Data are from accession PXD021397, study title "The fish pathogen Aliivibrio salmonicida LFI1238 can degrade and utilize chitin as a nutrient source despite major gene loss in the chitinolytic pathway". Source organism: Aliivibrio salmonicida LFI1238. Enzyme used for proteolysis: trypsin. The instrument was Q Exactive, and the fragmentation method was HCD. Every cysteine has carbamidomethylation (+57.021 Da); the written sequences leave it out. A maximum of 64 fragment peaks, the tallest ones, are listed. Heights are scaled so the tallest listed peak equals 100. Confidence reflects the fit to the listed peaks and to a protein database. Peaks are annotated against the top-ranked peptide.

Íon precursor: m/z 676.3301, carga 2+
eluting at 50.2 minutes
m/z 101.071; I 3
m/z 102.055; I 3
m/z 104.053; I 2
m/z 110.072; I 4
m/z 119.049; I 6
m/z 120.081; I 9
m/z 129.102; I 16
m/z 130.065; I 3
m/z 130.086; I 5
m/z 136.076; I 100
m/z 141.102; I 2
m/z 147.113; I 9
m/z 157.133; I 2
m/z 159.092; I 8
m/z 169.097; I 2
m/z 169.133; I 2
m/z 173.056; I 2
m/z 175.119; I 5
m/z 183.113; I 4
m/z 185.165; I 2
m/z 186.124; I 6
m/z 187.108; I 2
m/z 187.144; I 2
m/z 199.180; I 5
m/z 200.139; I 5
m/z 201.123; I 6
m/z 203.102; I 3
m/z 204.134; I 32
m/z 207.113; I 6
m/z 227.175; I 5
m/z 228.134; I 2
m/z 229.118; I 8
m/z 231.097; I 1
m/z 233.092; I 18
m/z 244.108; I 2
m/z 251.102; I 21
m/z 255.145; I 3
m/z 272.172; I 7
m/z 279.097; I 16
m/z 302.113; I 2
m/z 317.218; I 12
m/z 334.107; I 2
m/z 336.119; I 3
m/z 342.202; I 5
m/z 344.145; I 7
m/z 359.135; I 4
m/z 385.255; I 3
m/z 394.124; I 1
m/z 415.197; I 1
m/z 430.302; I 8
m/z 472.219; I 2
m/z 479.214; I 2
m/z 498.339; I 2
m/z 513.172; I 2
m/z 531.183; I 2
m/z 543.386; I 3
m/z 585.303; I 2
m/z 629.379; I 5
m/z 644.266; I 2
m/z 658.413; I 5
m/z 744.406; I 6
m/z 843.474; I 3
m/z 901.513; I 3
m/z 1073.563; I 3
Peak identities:
| m/z | ion |
|---|---|
| 136.08 | immonium Y |
| 204.13 | y2+ |
| 251.10 | a2+ |
| 129.10 | y1-H2O+ |
| 279.10 | b2+ |
| 317.22 | y3+ |
| 147.11 | y1+ |
| 430.30 | y4+ |
| 159.09 | immonium W |
| 229.12 | int(DI) |
| 201.12 | int(DI-CO) |
| 186.12 | y2-H2O+ |
| 199.18 | int(IL-CO) |
| 658.41 | y6+ |
| 130.09 | y1-NH3+ |
| 342.20 | int(DIL) |
| 227.18 | int(IL) |
| 359.14 | int(N(deam)GW) |
| 901.51 | y8+ |
| 1073.56 | y10+ |
| 336.12 | b3+ |
| 543.39 | y5+ |
| 187.11 | y2-NH3+ |
| 173.06 | int(DG) |
| 244.11 | int(GW) |
| 472.22 | int(GWDI) |
| 302.11 | int(WD) |
| 415.20 | int(WDI) |
Rank 1: YDGN(deam)GWDILIGK
Match confidence: 99%
Close rivals: none in contention
Modified residues: deamidation on N4
Molecular formula: C62H90N14O20
Calculated mass: 1350.6456 Da
Precursor mass error: +0.0 ppm
Matched intensity: 69%
Bond coverage: 9 of 11
Taxon: Aliivibrio salmonicida
Precursor neutral mass: 1350.646 Da
Residues the ladder does not order: Y1-D2, G5-W6